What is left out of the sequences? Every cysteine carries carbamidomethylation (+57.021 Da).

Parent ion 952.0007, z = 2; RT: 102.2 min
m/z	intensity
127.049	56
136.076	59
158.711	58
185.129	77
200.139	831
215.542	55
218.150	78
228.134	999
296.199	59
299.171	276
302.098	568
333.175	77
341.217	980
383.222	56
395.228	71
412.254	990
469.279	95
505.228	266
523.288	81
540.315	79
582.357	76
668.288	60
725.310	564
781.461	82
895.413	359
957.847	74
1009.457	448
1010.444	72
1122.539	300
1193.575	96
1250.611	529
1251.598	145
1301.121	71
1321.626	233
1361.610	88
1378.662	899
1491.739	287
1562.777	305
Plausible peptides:
#1 NIIALGAGALNGLGYGDDAK - near certain, 99%
Elemental formula: C83H135N23O28
Error: +1.1 ppm
Share of listed intensity explained: 91%
Backbone bonds with an ion: 15 of 19
Source protein: Glycerol-3-phosphate dehydrogenase [NAD(P)+] (gpsA, A0A3S6QMS8)
Position in protein: 197-216
Organism: Liquorilactobacillus hordei
Matched peaks:
b2	228.134
b4	412.254
b3	341.217
y15	1378.662
a2	200.139
int DDA	302.098
y7	725.310
y13	1250.611
y10	1009.457
y9	895.413
y17	1562.777
y11	1122.539
y16	1491.739
int ALN	299.171
y5	505.228
y14	1321.626
y12	1193.575
y15-17	1361.610
b9	781.461
y2	218.150
int IA	185.129
y3	333.175
b6	582.357
b4-17	395.228
y6	668.288
imm(Y)	136.076

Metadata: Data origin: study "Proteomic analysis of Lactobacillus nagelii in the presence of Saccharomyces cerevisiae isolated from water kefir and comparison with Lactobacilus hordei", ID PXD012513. The sample: organism: Liquorilactobacillus hordei; strain: TMW 1.1822; material: whole culture cells; treatment: none (single culture); time: 10 hour; medium: water kefir medium. Proteins were cut into peptides with trypsin. Acquisition details: instrument Q Exactive HF, fragmentation HCD.